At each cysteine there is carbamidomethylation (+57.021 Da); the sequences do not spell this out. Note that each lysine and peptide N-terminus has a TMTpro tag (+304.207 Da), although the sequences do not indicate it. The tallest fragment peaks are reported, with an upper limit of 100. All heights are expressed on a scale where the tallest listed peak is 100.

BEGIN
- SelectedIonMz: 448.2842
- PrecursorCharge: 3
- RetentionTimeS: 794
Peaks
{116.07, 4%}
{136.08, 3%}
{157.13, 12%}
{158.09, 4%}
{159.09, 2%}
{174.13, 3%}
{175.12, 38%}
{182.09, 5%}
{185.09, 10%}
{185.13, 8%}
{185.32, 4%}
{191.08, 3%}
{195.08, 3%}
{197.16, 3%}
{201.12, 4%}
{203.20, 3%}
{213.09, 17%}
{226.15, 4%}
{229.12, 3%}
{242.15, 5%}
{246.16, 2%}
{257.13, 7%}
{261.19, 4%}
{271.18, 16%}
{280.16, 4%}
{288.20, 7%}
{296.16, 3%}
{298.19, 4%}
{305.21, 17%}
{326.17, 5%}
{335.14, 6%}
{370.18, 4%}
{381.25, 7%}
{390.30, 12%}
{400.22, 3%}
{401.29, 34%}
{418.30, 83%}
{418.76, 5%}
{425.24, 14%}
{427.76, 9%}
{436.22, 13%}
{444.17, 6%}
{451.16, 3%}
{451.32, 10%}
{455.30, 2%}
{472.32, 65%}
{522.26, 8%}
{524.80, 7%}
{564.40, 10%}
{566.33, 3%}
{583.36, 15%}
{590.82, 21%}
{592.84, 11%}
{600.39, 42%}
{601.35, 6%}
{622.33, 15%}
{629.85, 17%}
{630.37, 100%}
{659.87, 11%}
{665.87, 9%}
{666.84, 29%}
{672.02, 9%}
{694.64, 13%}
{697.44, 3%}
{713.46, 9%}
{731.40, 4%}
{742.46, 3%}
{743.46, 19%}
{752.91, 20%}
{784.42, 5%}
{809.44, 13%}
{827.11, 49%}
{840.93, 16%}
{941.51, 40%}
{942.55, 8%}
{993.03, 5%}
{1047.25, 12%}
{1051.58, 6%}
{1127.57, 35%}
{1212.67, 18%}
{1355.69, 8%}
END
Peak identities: 175.12 y(1) +R, 288.20 y(2) +L, 401.29 y(3) +I, 472.32 y(4) +A, 600.39 y(5) +Q, 713.46 y(6) +L, 418.30 b(1) +L, 630.37 b(3) +PD, 743.46 b(4) +L, 942.55 b(6) +QA, 158.09 y(1)-17, 271.18 y(2)-17, 455.30 y(4)-17, 583.36 y(5)-17, 390.30 a(1), 157.13 int AI-28, 185.09 int PD-28, 185.13 int AI, 201.12 int DL-28, 213.09 int PD, 229.12 int DL, 242.15 int LQ, 326.17 int PDL, 305.21 whole tag
Candidate: LPDLQAILR (0.99)
Formula: C55[13C]7H108N14[15N]2O16; Intensity explained: 49%; Cleavages seen: 7 of 8; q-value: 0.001; Protein's organism: Homo sapiens; Neutral mass: 1341.831 Da; Stretches of unproven order: P2-D3

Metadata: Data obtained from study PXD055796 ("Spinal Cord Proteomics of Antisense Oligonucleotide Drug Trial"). Organism: Homo sapiens. Experimental condition: run type: fraction series; material: spinal cord tissue; extract: high-pH reversed-phase peptide fraction; fraction: 23. Protein cleavage by trypsin. Mass spectrometer Orbitrap Astral, fragmentation HCD.